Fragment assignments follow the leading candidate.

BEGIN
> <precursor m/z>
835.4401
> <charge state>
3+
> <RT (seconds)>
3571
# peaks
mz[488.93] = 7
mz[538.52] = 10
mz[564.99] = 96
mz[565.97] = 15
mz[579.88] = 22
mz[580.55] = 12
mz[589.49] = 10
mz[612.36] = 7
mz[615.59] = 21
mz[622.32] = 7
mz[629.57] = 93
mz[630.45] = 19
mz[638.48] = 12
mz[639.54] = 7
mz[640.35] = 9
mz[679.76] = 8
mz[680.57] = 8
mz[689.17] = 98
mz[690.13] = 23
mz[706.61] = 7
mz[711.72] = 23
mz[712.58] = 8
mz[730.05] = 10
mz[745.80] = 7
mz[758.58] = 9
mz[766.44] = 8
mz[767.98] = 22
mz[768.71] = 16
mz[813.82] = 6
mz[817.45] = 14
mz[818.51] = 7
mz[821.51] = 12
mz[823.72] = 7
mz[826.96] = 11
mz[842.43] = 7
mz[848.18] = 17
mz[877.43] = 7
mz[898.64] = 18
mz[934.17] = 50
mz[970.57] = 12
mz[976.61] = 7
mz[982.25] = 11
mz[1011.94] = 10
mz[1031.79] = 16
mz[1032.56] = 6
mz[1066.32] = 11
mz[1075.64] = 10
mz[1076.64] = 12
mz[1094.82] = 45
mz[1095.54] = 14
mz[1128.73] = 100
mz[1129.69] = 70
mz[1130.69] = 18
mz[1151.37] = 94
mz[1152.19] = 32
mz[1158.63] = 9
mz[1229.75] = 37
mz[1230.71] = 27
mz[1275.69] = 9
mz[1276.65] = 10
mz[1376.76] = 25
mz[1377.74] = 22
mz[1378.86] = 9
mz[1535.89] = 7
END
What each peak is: 821.51 y9, 1128.73 y12 +PPL, 564.99 y12++, 1229.75 y13 +T, 615.59 y13++, 877.43 b7, 976.61 b8 +V, 488.93 b8++, 1075.64 b9 +V, 538.52 b9++, 1275.69 b11 +TV, 638.48 b11++, 1376.76 b12 +T, 689.17 b12++, 842.43 b15++ +PPL, 1158.63 b10-H2O, 1129.69 y12 iso1, 1230.71 y13 iso1, 1377.74 b12 iso1
Putative peptide: RYDAELEVVTVTPPLPAGATGGYK
ID confidence: very likely
Theoretical neutral mass: 2503.2959 Da | Matched intensity: 43% | Bonds covered: 6 of 23 | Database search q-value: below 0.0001 | Residues whose order the peaks leave open: R1-E7, T10-V11, P13-L15, P16-K24

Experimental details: The biological source of the sample is Cutibacterium granulosum DSM 20700. Peptides were produced with trypsin as the protease. Run on Orbitrap Fusion Lumos, fragmented with CID. MS2 resolution: low (0.5 m/z tolerance).